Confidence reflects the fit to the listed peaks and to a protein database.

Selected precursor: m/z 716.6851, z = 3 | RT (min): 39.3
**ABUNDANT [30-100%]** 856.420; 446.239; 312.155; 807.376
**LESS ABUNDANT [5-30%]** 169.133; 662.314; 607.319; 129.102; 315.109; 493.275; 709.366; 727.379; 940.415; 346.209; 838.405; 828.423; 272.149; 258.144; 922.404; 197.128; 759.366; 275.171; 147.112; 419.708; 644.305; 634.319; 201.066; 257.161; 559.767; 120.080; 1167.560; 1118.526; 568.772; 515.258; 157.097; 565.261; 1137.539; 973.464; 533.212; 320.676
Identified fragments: 147.11 [y1]; 275.17 [y2]; 346.21 [y3]; 493.28 [y4]; 607.32 [y5]; 940.42 [y7]; 568.77 [y9++]; 157.10 [b2]; 257.16 [y2-H2O]; 258.14 [y2-NH3]; 922.40 [y7-H2O]; 1118.53 [y9-H2O]; 559.77 [y9-H2O++]; 129.10 [a2]; 312.16 [internal PVD]; 446.24 [internal PPPPG]; 565.26 [internal PGPPSE]; 120.08 [immonium F]
Putative peptide: GVPPPPGPPSEPVDW[+31.9898]NFAQK
Match confidence: low, 40%

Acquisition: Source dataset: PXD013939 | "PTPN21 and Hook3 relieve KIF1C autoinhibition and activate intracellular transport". Source species: Homo sapiens. Sample conditions: material: purified recombinant KIF1C-GFP; treatment: none (KIF1C alone); salt: 500 mM NaCl. Proteins were proteolysed with trypsin. Spectra were acquired on Orbitrap Fusion.